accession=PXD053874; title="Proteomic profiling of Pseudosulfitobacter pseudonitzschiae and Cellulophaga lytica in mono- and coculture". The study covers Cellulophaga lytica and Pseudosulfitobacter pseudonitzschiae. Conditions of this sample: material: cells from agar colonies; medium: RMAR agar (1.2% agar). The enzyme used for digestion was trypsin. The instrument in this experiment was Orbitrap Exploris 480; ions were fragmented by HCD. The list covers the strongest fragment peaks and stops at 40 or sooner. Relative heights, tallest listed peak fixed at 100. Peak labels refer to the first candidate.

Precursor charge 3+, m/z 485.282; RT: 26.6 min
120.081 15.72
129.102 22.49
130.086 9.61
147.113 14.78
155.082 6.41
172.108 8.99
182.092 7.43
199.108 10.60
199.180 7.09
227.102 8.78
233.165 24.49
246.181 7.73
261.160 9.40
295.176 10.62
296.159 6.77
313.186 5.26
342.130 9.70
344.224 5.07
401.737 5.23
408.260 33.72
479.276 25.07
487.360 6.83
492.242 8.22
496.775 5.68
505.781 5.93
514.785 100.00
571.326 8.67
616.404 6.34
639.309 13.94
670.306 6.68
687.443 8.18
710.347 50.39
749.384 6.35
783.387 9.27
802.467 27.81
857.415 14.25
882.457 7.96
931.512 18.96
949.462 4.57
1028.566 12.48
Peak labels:
| m/z | ion |
|---|---|
| 147.113 | y1 +K |
| 246.181 | y2 +V |
| 487.360 | y4 +KI |
| 616.404 | y5 +E |
| 687.443 | y6 +A |
| 344.224 | y6^2 |
| 802.467 | y7 +D |
| 401.737 | y7^2 |
| 931.512 | y8 +E |
| 1028.566 | y9 +P |
| 514.785 | y9^2 |
| 571.326 | y10^2 +L |
| 313.186 | b3 +QAL |
| 129.102 | y1-H2O |
| 130.086 | y1-NH3 |
| 505.781 | y9-H2O^2 |
| 182.092 | b2-H2O |
| 295.176 | b3-H2O |
| 296.159 | b3-NH3 |
| 408.260 | b4-H2O |
| 749.384 | b7-H2O |
| 949.462 | b9-H2O |
| 172.108 | a2 |
| 479.276 | parent-H2O^3 |
| 199.108 | PE-CO internal |
| 227.102 | PE internal |
| 342.130 | PED internal |
| 670.306 | PEDAEK internal |
Best candidate: QALLPEDAEKIVK [confident, 99%]
Modifications: none; Elemental formula: C65H112N16O21; Calculated mass: 1452.8188 Da; Explained intensity: 70%; Cleavages seen: 9 of 12; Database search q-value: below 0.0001; Protein: Alcohol dehydrogenase (NADP(+)) (Celly_2841, F0RBK8); Location: 370-382; Stretches of unproven order: Q1-L3, K10-I11